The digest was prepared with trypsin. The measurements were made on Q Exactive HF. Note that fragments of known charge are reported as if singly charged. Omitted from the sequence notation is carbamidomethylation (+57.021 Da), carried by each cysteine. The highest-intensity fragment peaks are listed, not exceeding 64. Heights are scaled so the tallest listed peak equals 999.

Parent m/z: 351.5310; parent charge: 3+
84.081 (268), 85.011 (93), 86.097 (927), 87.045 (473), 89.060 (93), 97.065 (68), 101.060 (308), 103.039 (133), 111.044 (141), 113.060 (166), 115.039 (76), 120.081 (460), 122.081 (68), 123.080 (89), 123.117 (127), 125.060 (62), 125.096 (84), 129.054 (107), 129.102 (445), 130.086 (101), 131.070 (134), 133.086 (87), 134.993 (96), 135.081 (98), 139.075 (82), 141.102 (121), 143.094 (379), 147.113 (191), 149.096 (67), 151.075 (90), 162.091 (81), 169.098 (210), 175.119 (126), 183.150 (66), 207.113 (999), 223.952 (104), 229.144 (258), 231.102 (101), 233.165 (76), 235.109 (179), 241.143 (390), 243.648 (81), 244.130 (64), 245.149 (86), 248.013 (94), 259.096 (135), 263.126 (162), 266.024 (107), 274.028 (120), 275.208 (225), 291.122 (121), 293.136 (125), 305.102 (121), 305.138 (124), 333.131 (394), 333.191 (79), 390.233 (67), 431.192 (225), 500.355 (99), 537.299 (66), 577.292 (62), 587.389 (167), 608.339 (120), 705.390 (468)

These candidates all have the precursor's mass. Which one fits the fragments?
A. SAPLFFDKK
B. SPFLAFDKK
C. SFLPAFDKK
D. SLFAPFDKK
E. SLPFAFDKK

Result: C, SFLPAFDKK. The b and y ions that match come to 4 for A, 5 for B, 7 for C, 5 for D and 5 for E.

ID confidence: confident
Annotated peaks: 84.081 imm(K-NH3), 86.097 imm(L/I), 120.081 imm(F), 129.102 y1-H2O, 130.086 y1-NH3, 147.113 y1, 207.113 a2, 235.109 b2, 275.208 y2, 390.233 y3, 431.192 internal PAFD, 537.299 y4, 608.339 y5, 705.390 y6